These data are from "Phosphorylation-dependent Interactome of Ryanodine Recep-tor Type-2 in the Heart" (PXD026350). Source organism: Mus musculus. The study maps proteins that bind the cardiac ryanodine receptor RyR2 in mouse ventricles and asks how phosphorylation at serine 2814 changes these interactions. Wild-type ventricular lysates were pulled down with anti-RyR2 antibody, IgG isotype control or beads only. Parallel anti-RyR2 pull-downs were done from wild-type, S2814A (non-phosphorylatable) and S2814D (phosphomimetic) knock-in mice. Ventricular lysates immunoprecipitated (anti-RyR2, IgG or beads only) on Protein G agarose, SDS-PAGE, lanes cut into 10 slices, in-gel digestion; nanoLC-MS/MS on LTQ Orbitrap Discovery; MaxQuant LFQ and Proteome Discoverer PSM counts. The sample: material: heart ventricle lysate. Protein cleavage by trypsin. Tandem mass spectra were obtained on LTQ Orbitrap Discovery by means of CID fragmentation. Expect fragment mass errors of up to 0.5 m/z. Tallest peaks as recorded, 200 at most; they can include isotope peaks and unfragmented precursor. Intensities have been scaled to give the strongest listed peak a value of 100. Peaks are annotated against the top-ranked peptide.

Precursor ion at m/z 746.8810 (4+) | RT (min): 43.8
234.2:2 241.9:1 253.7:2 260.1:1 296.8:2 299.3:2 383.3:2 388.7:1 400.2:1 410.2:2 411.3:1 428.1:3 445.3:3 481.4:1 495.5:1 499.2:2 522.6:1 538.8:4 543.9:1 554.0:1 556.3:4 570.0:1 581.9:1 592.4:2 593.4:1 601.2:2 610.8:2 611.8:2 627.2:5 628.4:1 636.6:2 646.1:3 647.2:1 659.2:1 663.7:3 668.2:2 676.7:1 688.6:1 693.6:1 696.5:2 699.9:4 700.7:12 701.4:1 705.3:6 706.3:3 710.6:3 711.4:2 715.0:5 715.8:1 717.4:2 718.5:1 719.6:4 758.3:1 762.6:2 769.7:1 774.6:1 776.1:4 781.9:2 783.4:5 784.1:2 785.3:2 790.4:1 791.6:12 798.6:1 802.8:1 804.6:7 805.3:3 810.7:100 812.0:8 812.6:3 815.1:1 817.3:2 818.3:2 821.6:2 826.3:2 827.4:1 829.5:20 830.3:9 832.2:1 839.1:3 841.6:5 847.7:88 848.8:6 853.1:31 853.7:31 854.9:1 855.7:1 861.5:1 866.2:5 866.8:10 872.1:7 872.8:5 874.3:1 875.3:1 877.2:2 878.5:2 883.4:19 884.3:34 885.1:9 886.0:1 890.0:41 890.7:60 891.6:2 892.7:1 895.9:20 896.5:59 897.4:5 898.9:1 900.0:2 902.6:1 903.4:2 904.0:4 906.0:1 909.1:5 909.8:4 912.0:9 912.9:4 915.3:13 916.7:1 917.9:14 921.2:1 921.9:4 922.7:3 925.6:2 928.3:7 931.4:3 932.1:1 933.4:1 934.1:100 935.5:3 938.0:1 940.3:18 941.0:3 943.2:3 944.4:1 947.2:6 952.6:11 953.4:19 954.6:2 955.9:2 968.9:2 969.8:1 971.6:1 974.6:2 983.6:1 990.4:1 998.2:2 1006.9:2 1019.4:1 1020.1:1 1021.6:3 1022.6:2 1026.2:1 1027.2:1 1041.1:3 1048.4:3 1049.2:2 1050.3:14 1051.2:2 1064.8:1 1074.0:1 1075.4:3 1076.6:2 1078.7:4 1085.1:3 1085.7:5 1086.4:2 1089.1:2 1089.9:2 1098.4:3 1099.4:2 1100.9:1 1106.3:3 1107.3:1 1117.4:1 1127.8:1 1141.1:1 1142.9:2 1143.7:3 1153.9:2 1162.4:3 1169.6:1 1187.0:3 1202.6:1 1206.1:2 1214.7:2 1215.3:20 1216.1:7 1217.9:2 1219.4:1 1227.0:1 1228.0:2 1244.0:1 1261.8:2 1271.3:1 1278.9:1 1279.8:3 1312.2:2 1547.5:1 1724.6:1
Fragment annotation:
m/z 592.4: y5+
m/z 705.3: y6+ +L
m/z 1075.4: y10+
m/z 783.4: y14++
m/z 883.4: y16++ +AE
m/z 940.3: y17++ +L
m/z 1021.6: y18++ +Y
m/z 1050.3: y19++ +G
m/z 700.7: y19+++
m/z 1085.7: y20++ +A
m/z 791.6: y22+++ +SD
m/z 1215.3: y23++ +G
m/z 810.7: y23+++
m/z 853.1: y24+++ +Q
m/z 896.5: y25+++ +E
m/z 934.1: y26+++ +L
m/z 428.1: b4+
m/z 556.3: b5+ +Q
m/z 917.9: b26+++
m/z 410.2: b4-H2O+
m/z 912.0: b26-H2O+++
m/z 706.3: y6+ isotope
m/z 1076.6: y10+ isotope
Best match: [+57.0215]-AGLEQGSDAGYLAESQKFGELALTKESK
P(correct): 55%
Other candidates: AGLE[+57.0215]QGSDAGYLAESQKFGELALTKESK [10%]
Observed mass: 2983.495 Da